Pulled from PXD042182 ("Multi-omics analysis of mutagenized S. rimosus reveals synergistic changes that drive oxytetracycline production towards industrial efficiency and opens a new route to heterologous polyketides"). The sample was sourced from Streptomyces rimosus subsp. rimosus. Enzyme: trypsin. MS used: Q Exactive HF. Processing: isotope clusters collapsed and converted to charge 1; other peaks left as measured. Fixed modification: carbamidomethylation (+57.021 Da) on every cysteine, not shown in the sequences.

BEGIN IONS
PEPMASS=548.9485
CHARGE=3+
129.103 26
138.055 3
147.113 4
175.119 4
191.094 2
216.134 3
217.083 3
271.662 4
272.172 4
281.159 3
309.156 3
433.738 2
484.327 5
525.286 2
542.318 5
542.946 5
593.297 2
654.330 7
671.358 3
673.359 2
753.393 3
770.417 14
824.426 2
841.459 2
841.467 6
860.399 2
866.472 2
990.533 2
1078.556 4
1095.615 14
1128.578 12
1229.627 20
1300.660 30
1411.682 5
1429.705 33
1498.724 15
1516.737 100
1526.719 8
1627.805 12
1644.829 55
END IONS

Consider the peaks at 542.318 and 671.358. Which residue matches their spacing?
The spacing comes out at 129.040. That corresponds to glutamate (E), residue mass 129.043.

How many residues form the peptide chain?
16 residues.

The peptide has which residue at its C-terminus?
R, arginine.

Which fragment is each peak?
175.119,y1
272.172,y2
542.318,y5
271.662,y5^2
671.358,y6
841.467,y8
1128.578,y11
1229.627,y12
1300.660,y13
1429.705,y14
1516.737,y15
216.134,b2
525.286,y5-NH3
654.330,y6-NH3
1411.682,y14-H2O
1498.724,y15-H2O
542.946,precursor-H2O^3
1644.829,precursor
217.083,internal-SE

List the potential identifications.
KSEATGTEAVEGGRPR (0.99)

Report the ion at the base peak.
m/z 1516.737 represents y15, namely the last 15 residues (SEATGTEAVEGGRPR), charge 1+.